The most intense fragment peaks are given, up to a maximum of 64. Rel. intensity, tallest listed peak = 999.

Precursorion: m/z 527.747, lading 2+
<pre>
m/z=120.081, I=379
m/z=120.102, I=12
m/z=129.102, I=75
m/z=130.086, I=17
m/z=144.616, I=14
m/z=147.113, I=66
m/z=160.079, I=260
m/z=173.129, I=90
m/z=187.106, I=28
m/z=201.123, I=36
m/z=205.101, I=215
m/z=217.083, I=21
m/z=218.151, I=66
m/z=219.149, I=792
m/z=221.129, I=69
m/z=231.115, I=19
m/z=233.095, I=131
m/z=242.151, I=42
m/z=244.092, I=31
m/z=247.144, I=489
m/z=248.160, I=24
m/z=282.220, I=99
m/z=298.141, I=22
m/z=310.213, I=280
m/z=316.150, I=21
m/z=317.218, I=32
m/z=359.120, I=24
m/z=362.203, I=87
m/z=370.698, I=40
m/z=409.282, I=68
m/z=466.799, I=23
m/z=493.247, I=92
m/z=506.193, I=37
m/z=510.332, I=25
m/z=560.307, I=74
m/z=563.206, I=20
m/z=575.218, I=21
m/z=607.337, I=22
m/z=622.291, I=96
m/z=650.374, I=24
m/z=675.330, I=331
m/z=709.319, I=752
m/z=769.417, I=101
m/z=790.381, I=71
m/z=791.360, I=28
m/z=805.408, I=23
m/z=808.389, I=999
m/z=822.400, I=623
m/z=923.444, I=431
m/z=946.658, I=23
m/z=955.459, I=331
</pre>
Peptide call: MTFDNEVAK, 0.99
Matched intensity: 32%
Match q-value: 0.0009
Observed mass: 1053.479 Da
Order not shown by the fragments: N5-E6
Assigned peaks:
<pre>
m/z=120.081, I=379 immonium F
m/z=120.102, I=12 ?
m/z=129.102, I=75 y1-H2O+
m/z=130.086, I=17 y1-NH3+
m/z=144.616, I=14 ?
m/z=147.113, I=66 y1+
m/z=160.079, I=260 ?
m/z=173.129, I=90 ?
m/z=187.106, I=28 ?
m/z=201.123, I=36 y2-NH3+
m/z=205.101, I=215 a2+
m/z=217.083, I=21 ?
m/z=218.151, I=66 y2+
m/z=219.149, I=792 ?
m/z=221.129, I=69 ?
m/z=231.115, I=19 ?
m/z=233.095, I=131 b2+
m/z=242.151, I=42 ?
m/z=244.092, I=31 ?
m/z=247.144, I=489 ?
m/z=248.160, I=24 ?
m/z=282.220, I=99 ?
m/z=298.141, I=22 ?
m/z=310.213, I=280 ?
m/z=316.150, I=21 ?
m/z=317.218, I=32 y3+
m/z=359.120, I=24 internal DNE
m/z=362.203, I=87 ?
m/z=370.698, I=40 ?
m/z=409.282, I=68 ?
m/z=466.799, I=23 ?
m/z=493.247, I=92 ?
m/z=506.193, I=37 ?
m/z=510.332, I=25 ?
m/z=560.307, I=74 y5+
m/z=563.206, I=20 ?
m/z=575.218, I=21 ?
m/z=607.337, I=22 ?
m/z=622.291, I=96 ?
m/z=650.374, I=24 ?
m/z=675.330, I=331 y6+
m/z=709.319, I=752 ?
m/z=769.417, I=101 ?
m/z=790.381, I=71 ?
m/z=791.360, I=28 ?
m/z=805.408, I=23 ?
m/z=808.389, I=999 ?
m/z=822.400, I=623 y7+
m/z=923.444, I=431 y8+
m/z=946.658, I=23 ?
m/z=955.459, I=331 ?
</pre>

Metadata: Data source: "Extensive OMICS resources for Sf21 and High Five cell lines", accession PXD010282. Organisms in this study: Spodoptera frugiperda and Trichoplusia ni. Sample conditions: strain: High Five; material: cells; extract: tryptic peptides, high pH reversed-phase prefractionated; method: MaxQuant Andromeda peak list, HCD FTMS. Digestion: trypsin. Processing: isotope clusters collapsed and converted to charge 1; other peaks left as measured.